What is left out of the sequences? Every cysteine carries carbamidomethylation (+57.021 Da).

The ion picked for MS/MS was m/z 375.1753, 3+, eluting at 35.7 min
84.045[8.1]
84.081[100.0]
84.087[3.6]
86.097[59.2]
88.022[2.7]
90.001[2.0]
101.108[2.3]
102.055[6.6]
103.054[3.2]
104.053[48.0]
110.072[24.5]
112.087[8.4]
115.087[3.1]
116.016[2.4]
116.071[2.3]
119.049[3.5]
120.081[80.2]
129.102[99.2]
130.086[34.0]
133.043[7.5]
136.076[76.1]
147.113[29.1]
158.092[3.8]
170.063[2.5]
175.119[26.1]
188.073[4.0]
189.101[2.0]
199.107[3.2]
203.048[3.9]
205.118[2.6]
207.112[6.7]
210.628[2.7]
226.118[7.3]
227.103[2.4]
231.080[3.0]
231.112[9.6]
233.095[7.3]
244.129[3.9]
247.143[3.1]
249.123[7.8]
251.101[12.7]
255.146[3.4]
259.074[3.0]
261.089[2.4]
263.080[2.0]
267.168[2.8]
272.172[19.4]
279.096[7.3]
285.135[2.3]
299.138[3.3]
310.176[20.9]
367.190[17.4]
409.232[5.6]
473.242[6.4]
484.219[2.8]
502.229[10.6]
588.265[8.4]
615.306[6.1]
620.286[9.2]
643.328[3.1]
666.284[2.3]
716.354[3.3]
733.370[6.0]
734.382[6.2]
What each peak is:
* 147.11 = y1
* 310.18 = y2
* 473.24 = y3
* 588.27 = y4
* 716.35 = y5
* 261.09 = b2
* 129.10 = y1-H2O
* 130.09 = y1-NH3
* 233.10 = a2
* 84.05 = Imm-E-H2O
* 84.08 = Imm-K-NH3
* 101.11 = Imm-K
* 102.06 = Imm-E
* 104.05 = Imm-M
* 120.08 = Imm-F
* 136.08 = Imm-Y
Possible identities:
1. MEFKDYYK, confident
PTMs: none; Calculated mass: 1122.5056 Da; Source protein: Curved DNA-binding protein (SAMN04488557_2717, A0A1I7NQ40); Location: 1-8; Order taken from the database: M1-E2

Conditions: Sample: Hyphomicrobium sp. MC8b. Conditions of this sample: strain: MC8b; material: cells; medium: mineral minimal medium; time: exponential phase; genome: PRJEB40967. Cleavage enzyme: trypsin. Mass spectrometer: Q Exactive HF.